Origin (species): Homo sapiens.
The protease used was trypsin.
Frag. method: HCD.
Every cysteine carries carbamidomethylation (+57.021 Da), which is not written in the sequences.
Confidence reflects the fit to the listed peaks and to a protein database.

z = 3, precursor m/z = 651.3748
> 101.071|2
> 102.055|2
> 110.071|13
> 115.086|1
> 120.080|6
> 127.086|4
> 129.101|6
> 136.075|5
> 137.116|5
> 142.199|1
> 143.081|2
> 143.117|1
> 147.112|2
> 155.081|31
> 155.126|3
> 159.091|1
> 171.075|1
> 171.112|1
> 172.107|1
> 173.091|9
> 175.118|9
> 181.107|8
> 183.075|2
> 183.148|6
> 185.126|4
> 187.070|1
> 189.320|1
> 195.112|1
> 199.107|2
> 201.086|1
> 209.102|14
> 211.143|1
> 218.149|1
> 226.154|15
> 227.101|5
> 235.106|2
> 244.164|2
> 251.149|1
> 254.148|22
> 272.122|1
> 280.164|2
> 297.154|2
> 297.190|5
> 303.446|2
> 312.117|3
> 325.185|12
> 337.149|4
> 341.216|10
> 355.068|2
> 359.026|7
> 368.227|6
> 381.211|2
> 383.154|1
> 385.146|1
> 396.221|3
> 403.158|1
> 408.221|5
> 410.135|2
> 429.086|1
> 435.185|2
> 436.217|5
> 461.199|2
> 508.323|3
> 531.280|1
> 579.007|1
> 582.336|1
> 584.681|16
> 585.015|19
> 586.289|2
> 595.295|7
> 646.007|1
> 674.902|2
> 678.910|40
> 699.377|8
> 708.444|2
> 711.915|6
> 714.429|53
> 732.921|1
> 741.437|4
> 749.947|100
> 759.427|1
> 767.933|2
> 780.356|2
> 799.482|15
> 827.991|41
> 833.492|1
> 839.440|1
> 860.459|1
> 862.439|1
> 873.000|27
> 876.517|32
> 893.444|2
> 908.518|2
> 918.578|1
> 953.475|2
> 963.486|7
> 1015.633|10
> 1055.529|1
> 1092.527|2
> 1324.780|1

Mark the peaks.
a1 102.055
H immonium 110.071
internal AA-CO 115.086
internal PG-CO 127.086
internal AA 143.081
internal VA-CO 143.117
internal PG 155.081
internal VA 171.112
a2 173.091
y1 175.118
b2-H2O 183.075
internal PL-CO 183.148
internal AI 185.126
internal PP 195.112
b2 201.086
internal PL 211.143
internal LH 251.149
internal PGV 254.148
internal APGV 325.185
b4-H2O 337.149
internal PGVAA 396.221
b5-H2O 436.217
y9^2 508.323
y18^3 584.681
y18^3 isotope 585.015
y13^2 678.910
y6 708.444
y14^2 714.429
y15-NH3^2 741.437
y15^2 749.947
y16^2 799.482
y17^2 827.991
y18^2 876.517
y8 918.578
y9 1015.633

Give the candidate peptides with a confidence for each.
EAPGVAAGGARPPLLHVAIR
Match probability: 99%
Runners-up: none close